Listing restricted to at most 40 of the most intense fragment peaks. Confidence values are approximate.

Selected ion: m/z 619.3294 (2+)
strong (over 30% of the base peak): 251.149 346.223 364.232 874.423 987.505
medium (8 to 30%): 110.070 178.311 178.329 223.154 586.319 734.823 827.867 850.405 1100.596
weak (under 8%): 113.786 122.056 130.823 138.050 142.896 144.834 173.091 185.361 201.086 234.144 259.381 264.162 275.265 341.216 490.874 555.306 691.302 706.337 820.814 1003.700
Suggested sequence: HLIPAAQSGESK
Reliability: good, 90%
Competing matches: none in contention
Modifications: none | Elemental formula: C53H88N16O18 | Calculated monoisotopic mass: 1236.6463 Da | Share of listed intensity explained: 66% | Backbone bonds with an ion: 5 of 11 | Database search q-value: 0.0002 | Observed mass: 1236.644 Da
Fragment matches: 110.07 = Imm-H, 223.15 = a2, 234.14 = y2, 251.15 = b2, 346.22 = b3-H2O, 364.23 = b3, 706.34 = y7, 874.42 = y9, 987.51 = y10, 1100.60 = y11

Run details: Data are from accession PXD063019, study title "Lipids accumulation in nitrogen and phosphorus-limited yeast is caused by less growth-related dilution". The study covers Yarrowia lipolytica and Rhodotorula toruloides. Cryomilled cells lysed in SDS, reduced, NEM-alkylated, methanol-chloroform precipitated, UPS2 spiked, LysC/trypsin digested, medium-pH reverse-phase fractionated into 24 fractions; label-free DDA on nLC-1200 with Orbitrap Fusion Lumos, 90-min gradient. Sample conditions: strain: IFO0880; material: cells; method: label-free data-dependent acquisition, Orbitrap Fusion Lumos. The enzyme used for digestion was trypsin. Which fragmentation method? HCD.